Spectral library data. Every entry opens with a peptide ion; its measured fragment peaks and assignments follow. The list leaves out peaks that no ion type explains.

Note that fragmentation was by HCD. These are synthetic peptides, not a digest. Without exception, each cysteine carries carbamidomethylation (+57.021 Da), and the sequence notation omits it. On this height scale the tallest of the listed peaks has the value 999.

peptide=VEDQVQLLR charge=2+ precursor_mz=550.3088
158.092 26 y(1)-NH3
175.119 314 y(1)
201.123 709 a(2)
229.118 455 b(2)
271.176 48 y(2)-NH3
288.203 525 y(2)
343.161 40 int. DQV
344.145 99 b(3)
355.125 98 int. EDQ-H2O
373.135 61 int. EDQ
401.287 203 y(3)
454.192 40 b(4)-H2O
472.203 90 b(4)
511.337 33 y(4)-H2O
512.321 61 y(4)-NH3
529.346 529 y(4)
543.276 22 a(5)
554.246 41 b(5)-NH3
571.273 37 b(5)
628.414 404 y(5)
739.448 87 y(6)-NH3
756.473 271 y(6)
854.476 67 y(7)-NH3
871.500 999 y(7)
982.531 60 y(8)-H2O
1000.542 265 y(8)
Match probability: 0.99

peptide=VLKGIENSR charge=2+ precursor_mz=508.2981
102.054 30 E immonium
175.119 121 y(1)
185.165 284 a(2)
213.159 44 b(2)
262.150 32 y(2)
299.206 23 int. LKG
359.168 36 y(3)-NH3
376.195 74 y(3)
393.709 134 y(7)-NH3++
398.277 19 b(4)
402.222 308 y(7)++
458.764 52 y(8)++
505.238 133 y(4)
618.322 100 y(5)
657.329 29 y(6)-H2O
658.319 52 y(6)-NH3
675.341 999 y(6)
786.415 51 y(7)-NH3
803.437 498 y(7)
916.525 46 y(8)
Match probability: 0.99